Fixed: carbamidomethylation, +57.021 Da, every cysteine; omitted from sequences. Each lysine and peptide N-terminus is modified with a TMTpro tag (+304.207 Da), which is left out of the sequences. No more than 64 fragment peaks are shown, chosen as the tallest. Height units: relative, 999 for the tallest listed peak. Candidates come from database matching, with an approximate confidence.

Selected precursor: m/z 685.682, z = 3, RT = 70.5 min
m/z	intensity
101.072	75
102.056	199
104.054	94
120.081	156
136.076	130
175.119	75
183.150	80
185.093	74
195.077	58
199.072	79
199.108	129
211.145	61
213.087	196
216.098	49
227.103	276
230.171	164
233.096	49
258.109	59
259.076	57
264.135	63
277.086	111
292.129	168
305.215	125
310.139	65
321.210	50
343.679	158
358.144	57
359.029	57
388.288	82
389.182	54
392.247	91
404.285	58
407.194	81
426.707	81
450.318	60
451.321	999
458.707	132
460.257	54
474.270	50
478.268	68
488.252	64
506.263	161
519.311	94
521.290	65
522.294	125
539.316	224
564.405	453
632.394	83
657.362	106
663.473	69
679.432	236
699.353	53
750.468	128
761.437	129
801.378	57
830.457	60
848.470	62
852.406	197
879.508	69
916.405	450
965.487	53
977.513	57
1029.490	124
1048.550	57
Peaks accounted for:
y1 +K	451.321
y2 +I	564.405
y3 +D	679.432
y4 +A	750.468
y5 +E	879.508
b1 +S	392.247
b2 +F	539.316
b4 +M(+15.99)D	801.378
b5 +D	916.405
b6 +L	1029.490
b5-CH4SO	852.406
b6-CH4SO	965.487
imm. E	102.056
imm. M	104.054
imm. F	120.081
intact tag	305.215
Proposed peptide: SFM(+15.99)DDLM(+15.99)EADIK
Estimated confidence: high
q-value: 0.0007; Measured neutral mass: 2054.024 Da
Likely also present: VDLESEASQEVLK, charge 3, m/z 685.72; its peaks: b2 519.311, b3 632.394, y3 663.473, b4 761.437, b5 848.470, b6 977.513, b7 1048.550

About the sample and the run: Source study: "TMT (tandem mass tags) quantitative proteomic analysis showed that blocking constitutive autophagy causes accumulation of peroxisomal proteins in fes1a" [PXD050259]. The sample material stems from Arabidopsis thaliana. The protease used was trypsin. The peptide ions were fragmented by HCD; the mass spectrometer was Q Exactive HF.